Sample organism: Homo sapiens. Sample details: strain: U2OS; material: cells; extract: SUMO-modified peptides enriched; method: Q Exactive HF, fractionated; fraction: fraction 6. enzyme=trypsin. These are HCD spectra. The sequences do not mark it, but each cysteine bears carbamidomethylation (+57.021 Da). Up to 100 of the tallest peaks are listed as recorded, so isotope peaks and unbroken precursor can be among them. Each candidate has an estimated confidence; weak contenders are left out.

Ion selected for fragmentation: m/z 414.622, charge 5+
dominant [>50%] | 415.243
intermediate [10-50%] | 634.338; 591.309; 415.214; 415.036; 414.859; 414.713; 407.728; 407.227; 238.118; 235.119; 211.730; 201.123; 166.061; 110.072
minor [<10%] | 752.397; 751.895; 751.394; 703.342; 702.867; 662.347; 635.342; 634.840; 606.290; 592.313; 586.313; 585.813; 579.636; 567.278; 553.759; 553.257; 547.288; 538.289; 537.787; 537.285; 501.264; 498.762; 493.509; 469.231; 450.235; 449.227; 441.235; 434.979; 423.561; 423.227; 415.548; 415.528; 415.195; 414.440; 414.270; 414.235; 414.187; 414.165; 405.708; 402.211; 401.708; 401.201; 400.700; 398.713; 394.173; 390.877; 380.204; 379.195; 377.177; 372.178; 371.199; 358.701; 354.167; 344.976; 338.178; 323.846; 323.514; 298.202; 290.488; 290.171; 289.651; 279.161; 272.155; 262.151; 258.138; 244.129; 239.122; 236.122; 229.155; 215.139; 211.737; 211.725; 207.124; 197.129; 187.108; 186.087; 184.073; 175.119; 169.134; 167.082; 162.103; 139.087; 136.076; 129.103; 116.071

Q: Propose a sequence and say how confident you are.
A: VPHPHPHPPPYPHFTRR
Conf.: firm, 99%

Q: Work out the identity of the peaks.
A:
- imm H, 110.072
- imm Y, 136.076
- a2, 169.134
- y1, 175.119
- b2, 197.129
- y4++, 290.171
- y5++, 358.701
- internal-HPH, 372.178
- y9+++, 390.877
- y6-NH3++, 398.713
- y6++, 407.227
- y6++ 13C, 407.728
- y10+++, 423.227
- y10+++ 13C, 423.561
- internal-PHPH, 469.231
- b9++, 498.762
- y12+++, 501.264
- y8++, 537.285
- y8++ 13C, 537.787
- y8++ 13C2, 538.289
- b10++, 547.288
- y9++, 585.813
- y9++ 13C, 586.313
- y10++, 634.338
- y10++ 13C, 634.840
- y10++ 13C2, 635.342
- y11++, 702.867
- internal-PHPHPH, 703.342
- y12++, 751.394
- y12++ 13C, 751.895
- y12++ 13C2, 752.397

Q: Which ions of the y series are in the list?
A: y1, y4, y5, y6, y8, y9, y10, y11 and y12.

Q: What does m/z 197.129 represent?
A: Ion: b2. m/z: 197.129. Corresponds to the first 2 residues (VP), charge 1+.